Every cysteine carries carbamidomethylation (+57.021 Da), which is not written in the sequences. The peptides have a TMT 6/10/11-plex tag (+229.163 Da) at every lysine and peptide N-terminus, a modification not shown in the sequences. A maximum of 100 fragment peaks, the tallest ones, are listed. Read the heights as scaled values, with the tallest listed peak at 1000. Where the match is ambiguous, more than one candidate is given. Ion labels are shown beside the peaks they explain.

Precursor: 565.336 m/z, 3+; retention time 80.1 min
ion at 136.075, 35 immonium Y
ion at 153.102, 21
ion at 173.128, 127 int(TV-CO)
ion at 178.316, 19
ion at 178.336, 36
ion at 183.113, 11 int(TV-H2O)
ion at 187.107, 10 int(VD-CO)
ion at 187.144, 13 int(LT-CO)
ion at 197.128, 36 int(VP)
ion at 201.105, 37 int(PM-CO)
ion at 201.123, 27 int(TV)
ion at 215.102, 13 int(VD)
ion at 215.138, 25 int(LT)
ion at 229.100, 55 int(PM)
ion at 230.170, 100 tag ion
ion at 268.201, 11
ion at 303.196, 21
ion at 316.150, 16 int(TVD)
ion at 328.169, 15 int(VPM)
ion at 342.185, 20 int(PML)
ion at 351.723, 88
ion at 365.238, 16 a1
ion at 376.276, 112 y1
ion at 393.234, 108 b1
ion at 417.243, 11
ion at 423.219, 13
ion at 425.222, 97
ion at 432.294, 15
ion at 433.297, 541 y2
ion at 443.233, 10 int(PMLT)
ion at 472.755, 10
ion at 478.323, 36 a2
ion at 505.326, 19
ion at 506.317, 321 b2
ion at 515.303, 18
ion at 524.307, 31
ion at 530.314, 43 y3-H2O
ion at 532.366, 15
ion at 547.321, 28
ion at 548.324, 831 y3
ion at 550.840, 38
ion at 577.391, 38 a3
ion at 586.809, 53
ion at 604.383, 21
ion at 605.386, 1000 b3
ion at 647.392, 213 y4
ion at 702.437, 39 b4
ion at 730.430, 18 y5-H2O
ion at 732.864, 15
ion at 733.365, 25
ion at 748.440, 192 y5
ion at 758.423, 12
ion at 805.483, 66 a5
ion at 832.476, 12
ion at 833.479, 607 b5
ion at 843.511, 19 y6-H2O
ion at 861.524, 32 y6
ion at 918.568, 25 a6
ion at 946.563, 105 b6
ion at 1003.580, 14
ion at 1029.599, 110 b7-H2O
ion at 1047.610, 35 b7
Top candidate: YIVPMLTVDGK
Confidence: very strong, 99%
Explained intensity: 89%
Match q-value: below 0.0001
Protein match: Aldo-keto reductase family 1 member A1 (AKR1A1, P14550)
Residues the ladder does not order: none

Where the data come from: Taxonomy: Homo sapiens. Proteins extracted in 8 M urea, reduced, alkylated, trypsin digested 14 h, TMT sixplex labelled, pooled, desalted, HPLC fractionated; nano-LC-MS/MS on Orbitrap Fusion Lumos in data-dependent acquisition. Recorded for this sample: material: cultured cells. The sample was digested using trypsin. Fragmentation was carried out by HCD, with Orbitrap Fusion Lumos as the instrument.